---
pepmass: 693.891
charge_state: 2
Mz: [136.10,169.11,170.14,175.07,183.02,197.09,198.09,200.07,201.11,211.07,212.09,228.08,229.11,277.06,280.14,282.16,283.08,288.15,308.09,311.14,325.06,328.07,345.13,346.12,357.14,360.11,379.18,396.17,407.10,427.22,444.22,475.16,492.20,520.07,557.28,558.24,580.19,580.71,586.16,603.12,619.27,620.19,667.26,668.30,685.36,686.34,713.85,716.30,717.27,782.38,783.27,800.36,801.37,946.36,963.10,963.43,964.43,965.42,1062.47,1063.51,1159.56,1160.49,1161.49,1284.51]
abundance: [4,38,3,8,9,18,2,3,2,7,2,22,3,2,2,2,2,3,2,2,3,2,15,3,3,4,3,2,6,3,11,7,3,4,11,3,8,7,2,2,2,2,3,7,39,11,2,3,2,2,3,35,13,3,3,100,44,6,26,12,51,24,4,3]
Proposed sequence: LNPVYDQLVGLR [very high]
Elemental formula: C63H103N17O18; Theoretical neutral mass: 1385.7667 Da; Share of listed intensity explained: 76%; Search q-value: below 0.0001; Protein: Mo-dependent nitrogenase-like (Tery_4114, Q10XA2); Residues: 210-221; Protein's organism: Trichodesmium erythraeum; Measured neutral mass: 1385.767 Da; Order not shown by the fragments: L1-N2
Annotation:
mz,ion
175.07,y1+
288.15,y2+
345.13,y3+
444.22,y4+
557.28,y5+
685.36,y6+
800.36,y7+
963.43,y8+
1062.47,y9+
1159.56,y10+
580.19,y10++
228.08,b2+
325.06,b3+
328.07,y3-NH3+
427.22,y4-NH3+
668.30,y6-NH3+
782.38,y7-H2O+
783.27,y7-NH3+
946.36,y8-NH3+
211.07,b2-NH3+
308.09,b3-NH3+
407.10,b4-NH3+
200.07,a2+
396.17,a4+
136.10,imm. Y
558.24,y5+ M+1
686.34,y6+ M+1
801.37,y7+ M+1
964.43,y8+ M+1
1063.51,y9+ M+1
1160.49,y10+ M+1

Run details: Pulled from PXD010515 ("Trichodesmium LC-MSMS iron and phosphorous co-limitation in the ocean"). The biological source of the sample is Trichodesmium erythraeum IMS101. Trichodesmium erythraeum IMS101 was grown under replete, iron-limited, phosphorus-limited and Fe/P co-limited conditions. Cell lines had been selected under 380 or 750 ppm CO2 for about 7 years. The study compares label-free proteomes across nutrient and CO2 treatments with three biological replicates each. Recorded for this sample: strain: IMS101. The proteins had been digested by trypsin. Recorded on Orbitrap Fusion. Low-resolution MS/MS; allow 0.5 m/z on fragment masses.